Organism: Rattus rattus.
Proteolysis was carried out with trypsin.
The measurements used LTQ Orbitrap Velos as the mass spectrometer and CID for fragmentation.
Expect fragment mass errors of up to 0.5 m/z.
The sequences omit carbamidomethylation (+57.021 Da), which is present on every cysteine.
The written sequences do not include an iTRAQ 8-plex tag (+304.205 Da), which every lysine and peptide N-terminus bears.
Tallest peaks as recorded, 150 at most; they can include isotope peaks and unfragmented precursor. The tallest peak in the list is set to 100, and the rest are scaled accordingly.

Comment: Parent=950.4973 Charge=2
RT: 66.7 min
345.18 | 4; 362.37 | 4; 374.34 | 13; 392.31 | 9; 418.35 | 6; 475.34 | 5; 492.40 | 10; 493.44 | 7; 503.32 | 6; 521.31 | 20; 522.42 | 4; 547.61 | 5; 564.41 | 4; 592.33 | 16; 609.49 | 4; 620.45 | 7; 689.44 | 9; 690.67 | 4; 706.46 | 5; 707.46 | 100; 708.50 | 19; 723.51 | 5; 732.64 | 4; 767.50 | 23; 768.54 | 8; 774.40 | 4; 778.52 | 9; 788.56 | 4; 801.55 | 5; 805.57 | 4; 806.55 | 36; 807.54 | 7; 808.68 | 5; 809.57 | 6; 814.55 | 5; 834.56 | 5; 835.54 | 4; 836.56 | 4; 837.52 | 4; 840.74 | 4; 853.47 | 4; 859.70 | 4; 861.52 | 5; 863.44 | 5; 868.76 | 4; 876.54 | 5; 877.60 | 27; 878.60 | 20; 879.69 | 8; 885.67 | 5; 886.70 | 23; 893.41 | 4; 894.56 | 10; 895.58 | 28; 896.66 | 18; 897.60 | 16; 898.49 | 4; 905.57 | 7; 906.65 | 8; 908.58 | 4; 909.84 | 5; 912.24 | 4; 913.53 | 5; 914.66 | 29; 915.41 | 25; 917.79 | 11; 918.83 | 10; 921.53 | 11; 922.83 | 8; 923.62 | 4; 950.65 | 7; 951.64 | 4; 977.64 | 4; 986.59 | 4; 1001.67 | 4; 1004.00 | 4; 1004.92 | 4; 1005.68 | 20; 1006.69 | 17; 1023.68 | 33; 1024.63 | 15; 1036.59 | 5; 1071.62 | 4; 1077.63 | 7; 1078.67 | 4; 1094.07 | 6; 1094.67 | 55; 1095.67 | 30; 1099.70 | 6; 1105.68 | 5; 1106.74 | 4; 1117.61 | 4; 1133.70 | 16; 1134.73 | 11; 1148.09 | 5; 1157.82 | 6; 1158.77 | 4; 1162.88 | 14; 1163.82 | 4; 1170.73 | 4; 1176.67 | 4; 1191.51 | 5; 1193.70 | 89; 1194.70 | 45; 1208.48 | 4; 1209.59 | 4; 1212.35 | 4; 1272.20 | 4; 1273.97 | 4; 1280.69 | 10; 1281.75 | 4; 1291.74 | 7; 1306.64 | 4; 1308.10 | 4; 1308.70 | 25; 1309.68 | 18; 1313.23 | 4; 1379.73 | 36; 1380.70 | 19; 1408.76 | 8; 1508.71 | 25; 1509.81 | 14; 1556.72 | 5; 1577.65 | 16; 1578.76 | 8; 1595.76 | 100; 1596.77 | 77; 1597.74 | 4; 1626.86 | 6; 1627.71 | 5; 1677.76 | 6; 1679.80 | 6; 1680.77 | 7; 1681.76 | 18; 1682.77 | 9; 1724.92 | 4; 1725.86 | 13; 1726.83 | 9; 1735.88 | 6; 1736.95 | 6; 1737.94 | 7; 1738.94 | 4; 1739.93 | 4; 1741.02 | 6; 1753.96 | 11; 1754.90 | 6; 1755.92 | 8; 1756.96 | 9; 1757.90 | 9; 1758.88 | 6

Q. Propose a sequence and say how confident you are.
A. SEADVAQQFQFAVR
Posterior probability: 99%

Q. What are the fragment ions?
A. y3 345.18; y4 492.40; y5 620.45; y6 767.50; y7 895.58; y8 1023.68; y9 1094.67; y10 1193.70; y11 1308.70; y12 1379.73; y13 1508.71; b1 392.31; b2 521.31; b3 592.33; b4 707.46; b5 806.55; b6 877.60; b7 1005.68; b8 1133.70; b9 1280.69; b10 1408.76; b12 1626.86; b13 1725.86; y4-NH3 475.34; y9-NH3 1077.63; y10-NH3 1176.67; y11-NH3 1291.74; b2-H2O 503.32; b4-H2O 689.44; b5-H2O 788.56; a3 564.41; a5 778.52; b2 iso1 522.42; b4 iso1 708.50; y6 iso1 768.54; b5 iso1 807.54; y7 iso1 896.66; y8 iso1 1024.63; y9-NH3 iso1 1078.67; y9 iso1 1095.67; b8 iso1 1134.73; y10 iso1 1194.70; b9 iso1 1281.75; y11 iso1 1309.68; y12 iso1 1380.70; y13 iso1 1509.81; b12 iso1 1627.71; b13 iso1 1726.83

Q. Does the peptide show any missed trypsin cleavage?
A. Zero missed sites.

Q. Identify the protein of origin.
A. Tubulin gamma complex component 3 (Tubgcp3, A0A8I6GLP6, Rattus norvegicus), residues 24 to 37.